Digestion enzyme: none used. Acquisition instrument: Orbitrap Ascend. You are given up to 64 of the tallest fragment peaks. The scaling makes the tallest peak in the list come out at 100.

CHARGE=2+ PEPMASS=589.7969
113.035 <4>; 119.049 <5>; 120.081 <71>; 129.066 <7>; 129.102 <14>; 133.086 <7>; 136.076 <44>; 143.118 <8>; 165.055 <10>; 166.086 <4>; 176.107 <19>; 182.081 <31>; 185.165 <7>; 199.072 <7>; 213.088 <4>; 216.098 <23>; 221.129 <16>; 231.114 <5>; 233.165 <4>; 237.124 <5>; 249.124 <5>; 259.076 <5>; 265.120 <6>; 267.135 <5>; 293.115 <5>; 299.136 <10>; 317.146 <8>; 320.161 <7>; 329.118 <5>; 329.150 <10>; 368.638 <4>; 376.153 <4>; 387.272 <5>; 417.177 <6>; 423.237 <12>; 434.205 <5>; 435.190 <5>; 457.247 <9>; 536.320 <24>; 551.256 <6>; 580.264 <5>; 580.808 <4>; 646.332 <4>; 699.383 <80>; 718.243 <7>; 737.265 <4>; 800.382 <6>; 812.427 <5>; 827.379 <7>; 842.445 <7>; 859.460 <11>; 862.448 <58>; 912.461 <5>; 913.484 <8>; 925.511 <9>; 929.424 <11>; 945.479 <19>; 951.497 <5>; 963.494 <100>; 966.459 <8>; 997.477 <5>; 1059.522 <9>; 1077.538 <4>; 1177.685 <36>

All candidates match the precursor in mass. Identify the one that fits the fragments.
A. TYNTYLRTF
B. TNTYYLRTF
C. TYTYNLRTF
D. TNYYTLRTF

Which one? B, TNTYYLRTF. The b and y ions that match come to 8 for A, 11 for B, 7 for C and 8 for D.

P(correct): 99%
Fragment matches: y7 (963.49) | y5 (699.38) | immonium F (120.08) | y6 (862.45) | immonium Y (136.08) | y4 (536.32) | b2 (216.10) | y7-H2O (945.48) | y3 (423.24) | b3-H2O (299.14) | y8-H2O (1059.52) | b3 (317.15) | b2-NH3 (199.07) | int. TY (265.12) | b7 (912.46) | y2-H2O (249.12) | y2 (267.14) | int. TY-CO (237.12) | y1 (166.09) | y8 (1077.54)